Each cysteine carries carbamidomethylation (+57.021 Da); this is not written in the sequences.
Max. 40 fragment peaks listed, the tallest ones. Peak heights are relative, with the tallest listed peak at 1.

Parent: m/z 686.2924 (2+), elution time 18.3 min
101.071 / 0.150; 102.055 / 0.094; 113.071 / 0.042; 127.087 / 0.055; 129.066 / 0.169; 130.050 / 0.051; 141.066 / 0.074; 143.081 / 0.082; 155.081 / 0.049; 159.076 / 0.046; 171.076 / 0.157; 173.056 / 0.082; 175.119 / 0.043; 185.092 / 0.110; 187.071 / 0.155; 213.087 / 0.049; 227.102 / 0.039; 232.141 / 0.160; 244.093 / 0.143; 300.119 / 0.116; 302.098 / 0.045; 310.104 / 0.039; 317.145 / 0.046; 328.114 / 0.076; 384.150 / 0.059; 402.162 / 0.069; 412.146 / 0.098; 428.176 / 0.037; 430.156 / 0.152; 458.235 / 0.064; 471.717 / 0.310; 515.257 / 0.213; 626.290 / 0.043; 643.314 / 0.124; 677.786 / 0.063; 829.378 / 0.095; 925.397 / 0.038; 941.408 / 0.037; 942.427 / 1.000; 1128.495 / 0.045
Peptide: GADGEP(+15.99)GEQGPEGR
Confidence in the match: strong, 90%
PTMs: oxidation on P6 | Chemical formula: C53H82N18O25 | Calculated monoisotopic mass: 1370.5699 Da | Mass error: +0.3 ppm | Protein: Bm2854 (Bm2854, A0A0K0J7S1) | Residues: 237-250 | Species: Brugia malayi | Precursor neutral mass: 1370.570 Da
Peak labels:
101.071 / 0.150 a2; 102.055 / 0.094 E immonium; 113.071 / 0.042 ?; 127.087 / 0.055 GP-CO internal; 129.066 / 0.169 b2; 130.050 / 0.051 ?; 141.066 / 0.074 ?; 143.081 / 0.082 P(+15.99)G-CO internal; 155.081 / 0.049 GP internal; 159.076 / 0.046 AD-CO internal; 171.076 / 0.157 P(+15.99)G internal; 173.056 / 0.082 DG internal; 175.119 / 0.043 y1; 185.092 / 0.110 ?; 187.071 / 0.155 AD internal; 213.087 / 0.049 ?; 227.102 / 0.039 PE internal; 232.141 / 0.160 y2; 244.093 / 0.143 b3; 300.119 / 0.116 GEP(+15.99) internal; 302.098 / 0.045 DGE internal; 310.104 / 0.039 ?; 317.145 / 0.046 ?; 328.114 / 0.076 ?; 384.150 / 0.059 ?; 402.162 / 0.069 a5; 412.146 / 0.098 b5-H2O; 428.176 / 0.037 P(+15.99)GEQ internal; 430.156 / 0.152 b5; 458.235 / 0.064 y4; 471.717 / 0.310 y9++; 515.257 / 0.213 y5; 626.290 / 0.043 y6-NH3; 643.314 / 0.124 y6; 677.786 / 0.063 ?; 829.378 / 0.095 y8; 925.397 / 0.038 y9-NH3; 941.408 / 0.037 ?; 942.427 / 1.000 y9; 1128.495 / 0.045 y11

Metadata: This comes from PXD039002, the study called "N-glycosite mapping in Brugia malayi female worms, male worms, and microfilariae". Species sampled: Brugia malayi. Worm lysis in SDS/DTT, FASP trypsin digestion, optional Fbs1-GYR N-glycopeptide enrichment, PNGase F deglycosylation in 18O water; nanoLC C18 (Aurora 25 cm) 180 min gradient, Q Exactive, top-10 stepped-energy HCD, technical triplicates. Recorded for this sample: material: whole worms; time: adult male; treatment: PNGase F deglycosylation in 18O water; extract: total tryptic peptides (no enrichment). Digestion of the proteins employed trypsin. Measurements were performed with Q Exactive as the instrument.